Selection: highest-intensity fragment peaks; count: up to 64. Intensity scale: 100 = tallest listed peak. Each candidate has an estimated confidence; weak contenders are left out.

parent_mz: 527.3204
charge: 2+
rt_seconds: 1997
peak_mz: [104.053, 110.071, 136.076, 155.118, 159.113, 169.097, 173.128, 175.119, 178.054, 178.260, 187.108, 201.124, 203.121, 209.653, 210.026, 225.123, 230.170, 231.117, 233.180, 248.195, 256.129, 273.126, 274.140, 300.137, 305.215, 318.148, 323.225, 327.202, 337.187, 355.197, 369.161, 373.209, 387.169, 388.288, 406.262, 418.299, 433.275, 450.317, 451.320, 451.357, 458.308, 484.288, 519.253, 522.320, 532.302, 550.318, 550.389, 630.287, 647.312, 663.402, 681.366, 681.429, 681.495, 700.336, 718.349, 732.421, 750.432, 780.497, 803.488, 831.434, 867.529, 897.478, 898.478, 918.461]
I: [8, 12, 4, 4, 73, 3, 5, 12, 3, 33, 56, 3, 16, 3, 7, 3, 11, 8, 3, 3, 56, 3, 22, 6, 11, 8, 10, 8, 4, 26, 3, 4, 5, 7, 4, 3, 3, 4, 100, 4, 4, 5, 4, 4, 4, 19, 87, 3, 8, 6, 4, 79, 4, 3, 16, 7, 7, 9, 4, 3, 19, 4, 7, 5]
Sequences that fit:
1. SVSVMVK(+304.21) [0.98]
PTMs: a TMTpro tag on K7
Monoisotopic mass: 1052.6225 Da
Precursor mass error: +3.6 ppm
Protein's organism: Mus musculus
Precursor neutral mass: 1052.626 Da
Fragment annotation: y1 (451.320), y2 (550.389), y3 (681.429), a2 (159.113), b2 (187.108), b3-H2O (256.129), b4-H2O (355.197), b3 (274.140), y5 (867.529), internal VM-CO (203.121), whole tag (305.215), y4 (780.497), immonium M (104.053), internal SVM (318.148), internal VM (231.117), internal SVM-H2O (300.137), b4 (373.209), b2-H2O (169.097)

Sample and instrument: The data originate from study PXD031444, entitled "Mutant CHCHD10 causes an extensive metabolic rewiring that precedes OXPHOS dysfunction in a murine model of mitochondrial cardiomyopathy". Organism: Mus musculus. The sample: material: heart. The proteins had been digested by trypsin. MS instrument: Orbitrap Fusion Lumos | fragmentation: HCD.